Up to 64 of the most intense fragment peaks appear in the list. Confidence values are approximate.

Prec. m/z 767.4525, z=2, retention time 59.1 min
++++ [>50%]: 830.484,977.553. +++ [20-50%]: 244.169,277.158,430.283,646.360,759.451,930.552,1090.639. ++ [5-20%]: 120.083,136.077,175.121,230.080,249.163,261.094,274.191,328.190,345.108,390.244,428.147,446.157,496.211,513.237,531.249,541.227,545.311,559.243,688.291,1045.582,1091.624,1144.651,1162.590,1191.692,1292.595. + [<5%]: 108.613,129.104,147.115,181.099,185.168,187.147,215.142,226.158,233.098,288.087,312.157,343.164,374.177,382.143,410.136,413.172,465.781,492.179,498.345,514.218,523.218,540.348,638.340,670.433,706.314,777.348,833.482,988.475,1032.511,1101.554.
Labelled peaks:
ion	m/z
y1 +R	175.121
y4 +PII	498.345
y6 +AT	670.433
y8 +PY	930.552
y8++	465.781
y9 +D	1045.582
y10 +V	1144.651
b2 +YL	277.158
b3 +L	390.244
a2	249.163
internal VDP	312.157
internal LVD	328.190
immonium Y	136.077
Putative peptide: YLLVDPYATPIIR (highly likely, 90%)
Mods: none
Chemical formula: C74H116N16O19
Calculated mass: 1532.8603 Da
Cleavages seen: 7 of 12
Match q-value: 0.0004
Precursor neutral mass: 1532.890 Da
Stretches of unproven order: Y1-L2, P6-Y7, A8-T9, P10-I12

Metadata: Proteins were subjected to digestion with trypsin. The mass spectrometer used was Q Exactive HF-X, with HCD as the fragmentation method.